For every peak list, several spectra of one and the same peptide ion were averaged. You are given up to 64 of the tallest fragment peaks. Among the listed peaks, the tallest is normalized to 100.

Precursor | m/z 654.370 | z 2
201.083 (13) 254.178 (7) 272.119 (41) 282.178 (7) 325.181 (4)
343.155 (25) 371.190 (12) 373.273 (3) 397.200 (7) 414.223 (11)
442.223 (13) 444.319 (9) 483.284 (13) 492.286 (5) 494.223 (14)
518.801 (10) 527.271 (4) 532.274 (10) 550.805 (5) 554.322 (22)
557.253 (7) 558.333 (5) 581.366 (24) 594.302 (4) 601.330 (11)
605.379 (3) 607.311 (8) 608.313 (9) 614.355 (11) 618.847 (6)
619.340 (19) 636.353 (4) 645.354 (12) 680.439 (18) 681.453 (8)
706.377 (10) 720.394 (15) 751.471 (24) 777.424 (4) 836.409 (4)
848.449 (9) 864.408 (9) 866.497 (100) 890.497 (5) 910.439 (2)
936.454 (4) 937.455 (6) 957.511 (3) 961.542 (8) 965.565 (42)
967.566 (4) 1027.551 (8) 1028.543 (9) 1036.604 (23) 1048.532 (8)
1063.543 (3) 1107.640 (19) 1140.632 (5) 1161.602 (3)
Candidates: {"AEAAVDAVHAILK": "99%"}
Modified residues: none
Formula: C58H98N16O18
Calculated monoisotopic mass: 1306.7245 Da
Matched intensity: 67%
Stretches of unproven order: none
Assignments: [(373.273, "y3"), (444.319, "y4"), (581.366, "y5"), (680.439, "y6"), (751.471, "y7"), (866.497, "y8"), (965.565, "y9"), (483.284, "y9++"), (1036.604, "y10"), (518.801, "y10++"), (1107.640, "y11"), (554.322, "y11++"), (618.847, "y12++"), (201.083, "b2"), (272.119, "b3"), (343.155, "b4"), (442.223, "b5"), (557.253, "b6"), (864.408, "b9"), (1048.532, "b11"), (1161.602, "b12"), (414.223, "a5"), (836.409, "a9"), (645.354, "precursor-H2O++"), (371.190, "internal EAAV"), (681.453, "y6 M+1")]

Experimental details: The sample is from Zea mays. Tandem mass spectra were obtained by CID.